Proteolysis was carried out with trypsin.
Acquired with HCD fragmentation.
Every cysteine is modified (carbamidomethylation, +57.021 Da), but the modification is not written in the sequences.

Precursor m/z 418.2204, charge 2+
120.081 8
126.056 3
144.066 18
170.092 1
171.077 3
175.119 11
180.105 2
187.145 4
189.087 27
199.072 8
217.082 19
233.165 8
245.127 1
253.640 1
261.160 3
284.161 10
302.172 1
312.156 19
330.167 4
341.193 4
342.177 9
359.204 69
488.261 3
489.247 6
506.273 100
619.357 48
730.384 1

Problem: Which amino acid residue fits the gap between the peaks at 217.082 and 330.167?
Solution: The two peaks differ by 113.085; this matches leucine or isoleucine (L/I), residue mass 113.084.

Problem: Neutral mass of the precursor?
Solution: 834.426 Da, the result of (m/z minus 1.00728) times 2.

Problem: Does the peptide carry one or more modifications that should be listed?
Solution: No modifications to list.

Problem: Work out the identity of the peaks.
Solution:
175.12  y1
359.20  y3
506.27  y4
253.64  y4^2+
619.36  y5
217.08  b2
330.17  b3
245.13  y2-17
341.19  y3-18
342.18  y3-17
488.26  y4-18
489.25  y4-17
199.07  b2-18
312.16  b3-18
189.09  a2
302.17  a3
233.17  internal IF-28
261.16  internal IF
120.08  imm F

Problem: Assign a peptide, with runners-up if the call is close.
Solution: DTIFPSR
Certainty: high
Other candidates: nothing close

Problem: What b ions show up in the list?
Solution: b2 and b3.

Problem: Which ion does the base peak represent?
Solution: The peak at m/z 506.273 comes from y4, that is, the last 4 residues (FPSR), charge 1+.

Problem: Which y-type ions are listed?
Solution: y1, y3, y4 and y5.